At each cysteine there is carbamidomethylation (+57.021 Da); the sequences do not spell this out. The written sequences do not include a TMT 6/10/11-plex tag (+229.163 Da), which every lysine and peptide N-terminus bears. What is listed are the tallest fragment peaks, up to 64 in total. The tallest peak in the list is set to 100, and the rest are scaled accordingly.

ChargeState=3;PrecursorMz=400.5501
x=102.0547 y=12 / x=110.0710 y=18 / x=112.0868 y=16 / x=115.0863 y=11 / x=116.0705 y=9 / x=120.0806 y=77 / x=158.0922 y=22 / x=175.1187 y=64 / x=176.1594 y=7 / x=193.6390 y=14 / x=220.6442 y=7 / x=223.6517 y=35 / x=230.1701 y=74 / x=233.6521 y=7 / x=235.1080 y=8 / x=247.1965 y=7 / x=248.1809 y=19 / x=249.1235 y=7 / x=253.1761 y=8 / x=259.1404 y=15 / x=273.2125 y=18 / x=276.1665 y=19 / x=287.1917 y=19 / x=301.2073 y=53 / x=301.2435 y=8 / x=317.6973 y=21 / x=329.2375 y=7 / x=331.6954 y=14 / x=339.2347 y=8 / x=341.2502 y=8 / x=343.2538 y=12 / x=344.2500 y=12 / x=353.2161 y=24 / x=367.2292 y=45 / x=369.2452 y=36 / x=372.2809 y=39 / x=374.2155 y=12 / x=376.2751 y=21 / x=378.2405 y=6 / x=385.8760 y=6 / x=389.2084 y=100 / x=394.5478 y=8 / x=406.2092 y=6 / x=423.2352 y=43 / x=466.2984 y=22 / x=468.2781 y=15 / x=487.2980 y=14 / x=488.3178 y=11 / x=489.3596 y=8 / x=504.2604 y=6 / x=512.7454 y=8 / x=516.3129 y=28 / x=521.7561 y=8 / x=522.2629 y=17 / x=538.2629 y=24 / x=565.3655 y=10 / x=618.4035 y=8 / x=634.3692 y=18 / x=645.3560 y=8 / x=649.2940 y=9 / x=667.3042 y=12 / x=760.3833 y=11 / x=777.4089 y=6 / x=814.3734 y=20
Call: RFEDFTR (0.99)
Modifications: only the fixed ones; Intensity explained: 49%; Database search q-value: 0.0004; Protein: acetyl-CoA carboxylase (ACACB, A0ABI8AE72); Residues: 1372-1378
Explained peaks: {"y1+": 175.1187, "y2+": 276.1665, "y3+": 423.2352, "y4+": 538.2629, "y5+": 667.3042, "y6+": 814.3734, "b1++": 193.6390, "b3++": 331.6954, "b4+": 777.4089, "b4++": 389.2084, "y1-NH3+": 158.0922, "y2-NH3+": 259.1404, "y3-NH3+": 406.2092, "y5-H2O+": 649.2940, "b2-NH3+": 516.3129, "b3-NH3+": 645.3560, "b4-NH3+": 760.3833, "b6-H2O++": 504.2604, "precursor-H2O+++": 394.5478, "internal FT": 249.1235, "imm. E": 102.0547, "imm. R-NH3": 112.0868, "imm. F": 120.0806, "whole tag": 230.1701}

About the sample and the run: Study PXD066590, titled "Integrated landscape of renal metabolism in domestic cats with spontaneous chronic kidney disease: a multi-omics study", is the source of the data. Origin (species): Felis catus. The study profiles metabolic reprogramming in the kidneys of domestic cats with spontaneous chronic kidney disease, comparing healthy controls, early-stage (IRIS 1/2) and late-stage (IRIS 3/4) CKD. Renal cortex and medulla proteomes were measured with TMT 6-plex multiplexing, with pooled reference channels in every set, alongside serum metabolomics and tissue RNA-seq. The sample: material: kidney medulla. Proteolysis was carried out with trypsin. Mass spectrometer: Orbitrap Fusion Lumos.